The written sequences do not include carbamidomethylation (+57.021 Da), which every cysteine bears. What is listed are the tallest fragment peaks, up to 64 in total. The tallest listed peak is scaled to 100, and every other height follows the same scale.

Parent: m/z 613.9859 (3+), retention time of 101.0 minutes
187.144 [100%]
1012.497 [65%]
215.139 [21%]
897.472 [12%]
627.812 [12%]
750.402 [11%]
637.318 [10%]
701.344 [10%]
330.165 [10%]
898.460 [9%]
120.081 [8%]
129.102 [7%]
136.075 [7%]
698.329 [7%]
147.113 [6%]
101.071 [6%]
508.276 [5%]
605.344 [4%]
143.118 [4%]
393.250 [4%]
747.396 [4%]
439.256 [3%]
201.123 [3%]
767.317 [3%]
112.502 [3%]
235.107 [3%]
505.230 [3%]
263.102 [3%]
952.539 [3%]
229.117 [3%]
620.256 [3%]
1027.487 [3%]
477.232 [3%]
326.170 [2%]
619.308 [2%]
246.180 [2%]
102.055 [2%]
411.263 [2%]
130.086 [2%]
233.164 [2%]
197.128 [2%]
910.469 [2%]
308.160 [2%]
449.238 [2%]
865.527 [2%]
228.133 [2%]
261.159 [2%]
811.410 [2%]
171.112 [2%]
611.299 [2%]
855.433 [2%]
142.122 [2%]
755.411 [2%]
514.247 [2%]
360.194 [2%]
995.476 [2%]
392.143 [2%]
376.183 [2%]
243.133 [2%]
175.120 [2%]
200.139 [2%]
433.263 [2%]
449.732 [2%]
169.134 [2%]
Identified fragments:
| m/z | ion |
|---|---|
| 175.120 | y1 +R |
| 360.194 | y3 +AN |
| 611.299 | y5 +HN |
| 698.329 | y6 +S |
| 811.410 | y7 +I |
| 449.732 | y8++ +S |
| 1027.487 | y9 +E |
| 514.247 | y9++ |
| 627.812 | y12++ +GGL |
| 701.344 | y13++ +F |
| 326.170 | b3 +(pyro)-QTL |
| 439.256 | b4 +L |
| 308.160 | b3-H2O |
| 1012.497 | b10-NH3 |
| 228.133 | GGL internal |
| 101.071 | Q immonium |
| 102.055 | E immonium |
| 120.081 | F immonium |
Proposed sequence: (pyro)-QTLLFGGLESISHNANR
Confidence: very high, 99%
Close rivals: nothing close
PTMs: cyclisation to pyroglutamate on the N-terminus
Calculated mass: 1838.9275 Da
Share of listed intensity explained: 32%
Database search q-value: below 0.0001
Protein match: Phenylalanine--tRNA ligase beta subunit (pheT, A0A6N2S8Z9)
Protein positions: 563-579
Taxon: Bacteroides intestinalis
Stretches of unproven order: Q1-L3, G6-L8, H13-N14, A15-N16
Probably mixed in: TIDFIEDFVK (2+), giving y1 147.113, b2 215.139, y2 246.180, b3 330.165, y3 393.250, b4 477.232, y4 508.276, y5 637.318, y6 750.402, y7 897.472

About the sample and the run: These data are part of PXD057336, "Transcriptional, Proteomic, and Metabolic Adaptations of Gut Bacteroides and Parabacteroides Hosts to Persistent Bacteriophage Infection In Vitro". The study asks how gut Bacteroides and Parabacteroides hosts adapt to persistent phage infection (crAss-like and other phages), allowing phage and host to coexist. Four phage-host pairs were serially co-cultured with phage, or without phage as controls, for 5 days in FAB medium, with 4 biological replicates each. Cell pellets and culture supernatants were collected at mid-log phase on day 5 for proteomics. The digest was prepared with trypsin. The instrument was Orbitrap Exploris 480, and the fragmentation method was HCD.